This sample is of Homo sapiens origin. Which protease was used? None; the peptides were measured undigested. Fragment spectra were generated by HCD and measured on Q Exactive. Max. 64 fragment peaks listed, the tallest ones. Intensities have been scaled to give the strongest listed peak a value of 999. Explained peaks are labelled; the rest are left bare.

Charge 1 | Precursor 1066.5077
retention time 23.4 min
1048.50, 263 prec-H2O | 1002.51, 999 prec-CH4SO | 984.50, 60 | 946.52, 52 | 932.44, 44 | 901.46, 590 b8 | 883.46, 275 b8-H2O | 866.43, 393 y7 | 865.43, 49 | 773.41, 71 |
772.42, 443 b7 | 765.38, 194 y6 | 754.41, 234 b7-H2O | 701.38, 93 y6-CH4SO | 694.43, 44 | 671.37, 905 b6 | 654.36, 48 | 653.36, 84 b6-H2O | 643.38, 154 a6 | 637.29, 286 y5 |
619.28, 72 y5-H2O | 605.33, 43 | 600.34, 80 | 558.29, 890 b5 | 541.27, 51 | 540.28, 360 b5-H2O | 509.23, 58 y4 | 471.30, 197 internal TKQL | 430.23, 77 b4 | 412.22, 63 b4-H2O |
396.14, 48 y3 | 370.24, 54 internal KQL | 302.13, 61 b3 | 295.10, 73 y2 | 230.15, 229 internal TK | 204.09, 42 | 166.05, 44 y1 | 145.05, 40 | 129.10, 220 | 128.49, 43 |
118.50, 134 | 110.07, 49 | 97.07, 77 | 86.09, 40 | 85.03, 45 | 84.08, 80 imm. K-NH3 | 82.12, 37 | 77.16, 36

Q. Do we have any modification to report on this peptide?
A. Modified: yes (oxidation on M9).

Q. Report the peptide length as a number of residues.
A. 9 amino acid residues.

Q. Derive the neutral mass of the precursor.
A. Applying (m/z − 1.00728) × 1 yields 1065.500 Da.

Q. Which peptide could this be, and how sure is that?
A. AETKQLTEM(+15.99)
Assignment confidence: 99%